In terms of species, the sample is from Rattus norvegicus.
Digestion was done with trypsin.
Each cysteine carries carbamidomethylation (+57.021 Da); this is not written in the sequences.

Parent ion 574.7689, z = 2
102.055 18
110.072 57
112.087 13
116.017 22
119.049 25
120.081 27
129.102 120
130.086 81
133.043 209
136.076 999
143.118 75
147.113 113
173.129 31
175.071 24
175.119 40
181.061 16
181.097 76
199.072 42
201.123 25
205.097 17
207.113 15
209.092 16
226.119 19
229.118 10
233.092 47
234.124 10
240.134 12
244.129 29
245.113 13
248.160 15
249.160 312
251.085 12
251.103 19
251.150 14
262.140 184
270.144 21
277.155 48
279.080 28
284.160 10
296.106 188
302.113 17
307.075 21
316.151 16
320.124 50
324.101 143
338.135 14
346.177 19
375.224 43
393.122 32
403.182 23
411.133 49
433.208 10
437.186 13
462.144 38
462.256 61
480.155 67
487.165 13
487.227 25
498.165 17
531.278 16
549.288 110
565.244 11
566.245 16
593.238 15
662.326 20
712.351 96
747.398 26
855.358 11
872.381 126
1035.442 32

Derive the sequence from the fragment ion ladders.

Precursor record: m/z 574.7689 | charge 2+ | neutral mass 1147.523 Da.

y ions, from the C-terminus, starting at water plus a proton (19.018):
y1 147.113: +128.095 = K
y2 262.140: +115.027 = D
y3 375.224: +113.084 = L/I
y4 462.256: +87.032 = S
y5 549.288: +87.032 = S
y6 712.351: +163.063 = Y
y7 872.381: +160.030 = C(+57.02)
y8 1035.442: +163.061 = Y
Spacing between the final y ion and MH+: 113.09 = L/I

b-ion series, N-terminus onward, starting at 1.007 (a proton):
b2 277.155: +276.148 = perhaps L/I + Y (order unknown)
b3 437.186: +160.031 = C(+57.02)

With a calculated mass of 1147.522 Da, LYCYSSIDK is the matched peptide. The masses do not tell L from I, so that choice is not read from the ladders.

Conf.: 0.99
Peak annotations: 129.102 = y1-H2O; 130.086 = y1-NH3; 133.043 = Imm-C(cam); 136.076 = Imm-Y; 147.113 = y1; 173.129 = SI-CO internal; 175.071 = SS internal; 201.123 = SI internal; 229.118 = ID internal; 233.092 = YS-H2O internal; 244.129 = y2-H2O; 245.113 = y2-NH3; 249.160 = a2; 251.103 = YS internal; 262.140 = y2; 277.155 = b2; 296.106 = YC-CO internal; 316.151 = SID internal; 320.124 = YSS-H2O internal; 324.101 = YC internal; 338.135 = YSS internal; 375.224 = y3; 393.122 = CYS-H2O internal; 403.182 = SSID internal; 411.133 = CYS internal; 437.186 = b3; 462.256 = y4; 487.165 = YCY internal; 498.165 = CYSS internal; 531.278 = y5-H2O; 549.288 = y5; 712.351 = y6; 855.358 = y7-NH3; 872.381 = y7; 1035.442 = y8